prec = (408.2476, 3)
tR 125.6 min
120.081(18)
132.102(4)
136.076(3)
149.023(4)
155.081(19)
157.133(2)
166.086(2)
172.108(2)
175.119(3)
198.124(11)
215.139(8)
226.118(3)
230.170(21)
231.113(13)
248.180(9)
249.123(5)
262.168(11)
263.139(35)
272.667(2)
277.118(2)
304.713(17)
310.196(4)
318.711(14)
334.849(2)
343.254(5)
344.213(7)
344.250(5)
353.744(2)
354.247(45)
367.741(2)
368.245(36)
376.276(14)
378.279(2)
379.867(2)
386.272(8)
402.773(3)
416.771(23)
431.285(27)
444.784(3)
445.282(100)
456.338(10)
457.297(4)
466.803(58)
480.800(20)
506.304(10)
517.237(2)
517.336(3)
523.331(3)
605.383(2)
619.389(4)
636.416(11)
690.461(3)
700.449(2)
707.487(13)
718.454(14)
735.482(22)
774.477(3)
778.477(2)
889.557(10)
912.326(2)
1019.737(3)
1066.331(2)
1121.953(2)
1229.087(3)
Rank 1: [+229.1629]-RHLVPGAPF
How sure: near certain, 99%
Runners-up: -
Calculated monoisotopic mass: 1221.7185 Da | Precursor mass error: +2.0 ppm | Intensity explained: 57% | Bonds covered: 8 of 8 | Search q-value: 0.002 | Observed mass: 1221.721 Da
Matched peaks: b6²⁺ (445.282); b4²⁺ (368.245); y2 (263.139); b5²⁺ (416.771); b4 (735.482); cleaved tag (230.170); b7²⁺ (480.800); int. PG (155.081); F immonium (120.081); b4-NH3 (718.454); b3²⁺ (318.711); a4 (707.487); b2²⁺ (262.168); b3 (636.416); b2-NH3 (506.304); b6 (889.557); b1 (386.272); b3-NH3 (619.389); b3-NH3²⁺ (310.196); b2 (523.331); int. PGA (226.118); y1 (166.086)

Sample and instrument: Taxon: Homo sapiens. Proteolytic enzyme: trypsin. Tandem mass spectra were obtained on Q Exactive by means of HCD fragmentation.